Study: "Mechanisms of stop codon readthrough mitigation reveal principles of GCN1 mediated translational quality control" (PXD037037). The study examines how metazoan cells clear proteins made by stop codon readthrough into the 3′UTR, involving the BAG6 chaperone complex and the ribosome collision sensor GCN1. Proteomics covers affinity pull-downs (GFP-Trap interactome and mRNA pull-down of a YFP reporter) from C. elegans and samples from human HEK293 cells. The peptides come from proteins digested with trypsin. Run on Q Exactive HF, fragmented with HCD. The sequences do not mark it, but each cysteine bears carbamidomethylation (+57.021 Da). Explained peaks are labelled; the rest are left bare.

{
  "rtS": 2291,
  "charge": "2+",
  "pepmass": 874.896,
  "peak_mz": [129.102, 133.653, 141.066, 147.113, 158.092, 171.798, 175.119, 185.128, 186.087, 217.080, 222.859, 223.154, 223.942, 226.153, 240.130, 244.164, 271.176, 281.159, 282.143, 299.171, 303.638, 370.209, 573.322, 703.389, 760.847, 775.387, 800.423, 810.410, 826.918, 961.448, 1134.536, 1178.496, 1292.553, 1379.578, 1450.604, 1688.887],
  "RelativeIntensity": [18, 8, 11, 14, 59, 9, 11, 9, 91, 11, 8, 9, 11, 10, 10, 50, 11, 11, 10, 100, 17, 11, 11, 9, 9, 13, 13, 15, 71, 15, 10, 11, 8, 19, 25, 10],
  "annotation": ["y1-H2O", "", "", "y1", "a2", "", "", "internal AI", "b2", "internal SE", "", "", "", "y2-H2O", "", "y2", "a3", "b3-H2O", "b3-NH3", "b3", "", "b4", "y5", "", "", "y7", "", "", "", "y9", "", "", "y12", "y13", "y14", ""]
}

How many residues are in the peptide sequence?
The peptide is 17 residues long.

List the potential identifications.
NAIASDSEADSDTEVPK [high, 99%]